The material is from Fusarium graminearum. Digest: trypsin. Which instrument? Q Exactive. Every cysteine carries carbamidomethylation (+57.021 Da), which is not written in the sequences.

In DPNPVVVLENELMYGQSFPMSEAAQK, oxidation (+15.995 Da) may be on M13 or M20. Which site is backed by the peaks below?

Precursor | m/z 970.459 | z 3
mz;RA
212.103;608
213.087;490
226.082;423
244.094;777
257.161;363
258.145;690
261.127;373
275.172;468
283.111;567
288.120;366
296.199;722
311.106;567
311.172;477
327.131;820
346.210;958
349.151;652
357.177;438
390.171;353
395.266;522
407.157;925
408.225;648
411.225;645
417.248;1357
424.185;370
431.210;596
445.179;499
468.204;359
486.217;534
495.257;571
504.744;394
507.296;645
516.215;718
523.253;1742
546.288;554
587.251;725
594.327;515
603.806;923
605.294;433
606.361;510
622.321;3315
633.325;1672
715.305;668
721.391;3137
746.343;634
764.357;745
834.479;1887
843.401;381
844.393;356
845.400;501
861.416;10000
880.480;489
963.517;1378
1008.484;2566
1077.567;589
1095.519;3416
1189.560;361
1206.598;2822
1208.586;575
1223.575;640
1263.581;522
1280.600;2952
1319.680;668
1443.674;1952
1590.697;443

The modification must be on M13, not on M20, to fit y_8 at 861.416, y_10 at 1095.519 and y_12 at 1280.600. The modified residue is M13: DPNPVVVLENELM(ox)YGQSFPMSEAAQK.

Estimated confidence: very strong
Peak annotations: 861.416 -> y_8 | 1095.519 -> y_10 | 622.321 -> b_6 | 721.391 -> b_7 | 1280.600 -> y_12 | 1206.598 -> b_11 | 1008.484 -> y_9 | 1443.674 -> y_13 | 834.479 -> b_8 | 523.253 -> b_5 | 633.325 -> y_6 | 963.517 -> b_9 | 417.248 -> y_4 | 346.210 -> y_3 | 407.157 -> b_4-NH3 | 327.131 -> b_3 | 244.094 -> EN internal | 764.357 -> y_7 | 587.251 -> PMSEAA internal | 296.199 -> PVV internal | 516.215 -> PMSEA internal | 258.145 -> y_2-NH3 | 1319.680 -> b_12 | 349.151 -> YGQ internal | 408.225 -> PNPV internal | 507.296 -> PNPVV internal | 1223.575 -> y_11 | 746.343 -> y_7-H2O | 212.103 -> PN internal | 431.210 -> y_8++ | 1077.567 -> b_10 | 495.257 -> a_5 | 283.111 -> M(ox)Y-CO internal | 311.106 -> M(ox)Y internal | 546.288 -> y_5 | 486.217 -> LENE internal | 1263.581 -> y_12-NH3 | 395.266 -> PVVV internal | 594.327 -> a_6 | 606.361 -> PNPVVV internal | 445.179 -> PMSE internal | 213.087 -> b_2 | 311.172 -> NPV internal | 275.172 -> y_2 | 1590.697 -> y_14 | 357.177 -> LEN internal | 605.294 -> b_6-NH3 | 226.082 -> EN-H2O internal | 504.744 -> y_9++ | 843.401 -> y_8-H2O | 261.127 -> LM(ox) internal | 424.185 -> b_4 | 288.120 -> SEA internal | 257.161 -> y_2-H2O | 1189.560 -> b_11-NH3 | 844.393 -> y_8-NH3 | 390.171 -> ELM(ox) internal